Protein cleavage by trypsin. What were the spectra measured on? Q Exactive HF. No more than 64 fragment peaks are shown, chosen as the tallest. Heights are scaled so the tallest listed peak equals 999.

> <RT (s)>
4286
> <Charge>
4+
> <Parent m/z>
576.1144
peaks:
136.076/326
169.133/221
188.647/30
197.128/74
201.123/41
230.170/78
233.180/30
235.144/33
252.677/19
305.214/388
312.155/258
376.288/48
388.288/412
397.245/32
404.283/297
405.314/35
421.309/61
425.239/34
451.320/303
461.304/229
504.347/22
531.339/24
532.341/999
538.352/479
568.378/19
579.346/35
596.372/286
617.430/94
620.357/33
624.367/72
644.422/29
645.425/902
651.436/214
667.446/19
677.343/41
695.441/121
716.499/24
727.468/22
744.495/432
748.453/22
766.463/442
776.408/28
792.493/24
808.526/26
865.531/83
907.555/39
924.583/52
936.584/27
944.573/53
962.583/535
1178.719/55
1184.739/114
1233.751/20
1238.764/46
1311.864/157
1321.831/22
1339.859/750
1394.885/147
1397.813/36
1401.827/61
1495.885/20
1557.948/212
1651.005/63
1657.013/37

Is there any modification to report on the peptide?
Yes, namely a TMTpro tag on the N-terminus, a TMTpro tag on K6 and a TMTpro tag on K12.

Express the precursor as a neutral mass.
Applying (m/z − 1.00728) × 4 yields 2300.428 Da.

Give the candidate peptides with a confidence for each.
1. (tmtpro)-VQIVYK(tmtpro)PVDLSK(tmtpro) [99%]

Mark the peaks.
| m/z | ion |
|---|---|
| 136.076 | Imm-Y |
| 169.133 | int PV-28 |
| 197.128 | int PV |
| 201.123 | int LS |
| 305.214 | cleaved tag |
| 312.155 | int PVD |
| 376.288 | a(1) |
| 404.283 | b(1) |
| 425.239 | int PVDL |
| 451.320 | y(1) |
| 504.347 | a(2) |
| 532.341 | b(2) |
| 538.352 | y(2) |
| 568.378 | int YK(tmtpro)-28 |
| 596.372 | int YK(tmtpro) |
| 617.430 | a(3) |
| 645.425 | b(3) |
| 651.436 | y(3) |
| 695.441 | int VYK(tmtpro) |
| 716.499 | a(4) |
| 727.468 | b(4)-17 |
| 744.495 | b(4) |
| 748.453 | y(4)-18 |
| 766.463 | y(4) |
| 792.493 | int VYK(tmtpro)P |
| 808.526 | int IVYK(tmtpro) |
| 865.531 | y(5) |
| 907.555 | b(5) |
| 944.573 | y(6)-18 |
| 962.583 | y(6) |
| 1311.864 | a(6) |
| 1339.859 | b(6) |
| 1394.885 | y(7) |
| 1557.948 | y(8) |
| 1651.005 | b(9) |
| 1657.013 | y(9) |